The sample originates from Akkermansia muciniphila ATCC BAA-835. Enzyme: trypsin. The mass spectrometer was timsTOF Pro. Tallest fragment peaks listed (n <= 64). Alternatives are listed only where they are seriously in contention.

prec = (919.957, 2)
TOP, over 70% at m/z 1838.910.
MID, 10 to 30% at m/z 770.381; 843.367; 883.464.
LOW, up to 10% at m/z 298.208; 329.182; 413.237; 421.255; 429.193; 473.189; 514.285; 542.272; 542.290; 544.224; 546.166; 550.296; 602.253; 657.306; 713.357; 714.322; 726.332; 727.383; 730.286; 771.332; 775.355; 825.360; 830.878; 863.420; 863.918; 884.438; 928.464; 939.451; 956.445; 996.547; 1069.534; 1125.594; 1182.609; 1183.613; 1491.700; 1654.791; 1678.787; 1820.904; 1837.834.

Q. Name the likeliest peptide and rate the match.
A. LALDEDGEIIGYEFVR
Confidence: 0.99

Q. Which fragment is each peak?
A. 298.208 = b3, 413.237 = b4, 421.255 = y3, 429.193 = int ALDE, 473.189 = int LDED, 550.296 = y4, 657.306 = b6, 713.357 = y5, 714.322 = b7, 770.381 = y6, 825.360 = b8-H2O, 843.367 = b8, 863.420 = y15++, 883.464 = y7, 928.464 = a9, 956.445 = b9, 996.547 = y8, 1069.534 = b10, 1125.594 = y9, 1182.609 = y10, 1183.613 = y10 iso1, 1654.791 = y14, 1838.910 = prec